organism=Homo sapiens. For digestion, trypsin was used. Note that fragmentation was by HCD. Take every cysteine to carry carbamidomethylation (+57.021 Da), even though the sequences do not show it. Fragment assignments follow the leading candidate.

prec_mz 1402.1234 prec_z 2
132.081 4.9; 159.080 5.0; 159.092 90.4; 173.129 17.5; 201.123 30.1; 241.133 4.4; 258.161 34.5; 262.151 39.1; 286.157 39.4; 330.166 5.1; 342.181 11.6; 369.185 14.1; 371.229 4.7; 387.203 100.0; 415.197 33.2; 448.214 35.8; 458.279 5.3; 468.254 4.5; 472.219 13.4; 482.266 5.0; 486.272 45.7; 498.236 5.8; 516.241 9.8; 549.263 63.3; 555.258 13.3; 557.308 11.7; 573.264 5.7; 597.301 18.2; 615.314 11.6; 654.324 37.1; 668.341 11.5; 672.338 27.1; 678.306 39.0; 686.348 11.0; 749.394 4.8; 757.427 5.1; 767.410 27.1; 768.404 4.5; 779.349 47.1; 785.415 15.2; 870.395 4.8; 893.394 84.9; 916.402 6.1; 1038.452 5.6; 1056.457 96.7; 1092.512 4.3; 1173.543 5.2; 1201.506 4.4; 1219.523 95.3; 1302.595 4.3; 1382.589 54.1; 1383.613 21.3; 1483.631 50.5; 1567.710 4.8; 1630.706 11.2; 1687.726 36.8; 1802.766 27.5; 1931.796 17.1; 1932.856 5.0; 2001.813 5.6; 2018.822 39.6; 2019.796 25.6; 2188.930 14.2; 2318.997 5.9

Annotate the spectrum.
262.151	y2 +SR
448.214	y4 +GE
549.263	y5 +T
678.306	y6 +E
779.349	y7 +T
893.394	y8 +N
1056.457	y9 +Y
1219.523	y10 +Y
1382.589	y11 +Y
1483.631	y12 +T
1630.706	y13 +F
1687.726	y14 +G
1802.766	y15 +D
1931.796	y16 +E
2018.822	y17 +S
2188.930	y19 +GL
201.123	b2 +TV
387.203	b3 +W
486.272	b4 +V
615.314	b5 +E
672.338	b6 +G
785.415	b7 +L
1173.543	b11
1038.452	y9-H2O
1201.506	y10-H2O
2001.813	y17-NH3
597.301	b5-H2O
654.324	b6-H2O
767.410	b7-H2O
1302.595	b12-H2O
173.129	a2
458.279	a4
757.427	a7
258.161	int VW-CO
286.157	int VW
330.166	int LSE
415.197	int WVE
472.219	int WVEG
159.092	imm. W

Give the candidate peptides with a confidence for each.
TVWVEGLSEDGFTYYYNTETGESR
Confidence: secure, 99%
Not ruled out: none close

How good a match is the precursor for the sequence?
From the calculated m/z, 1402.1221, an error of +0.9 ppm follows.

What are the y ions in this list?
y2, y4, y5, y6, y7, y8, y9, y10, y11, y12, y13, y14, y15, y16, y17 and y19.

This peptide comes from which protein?
WW domain-binding protein 4 (WBP4, O75554), residues 167 to 190.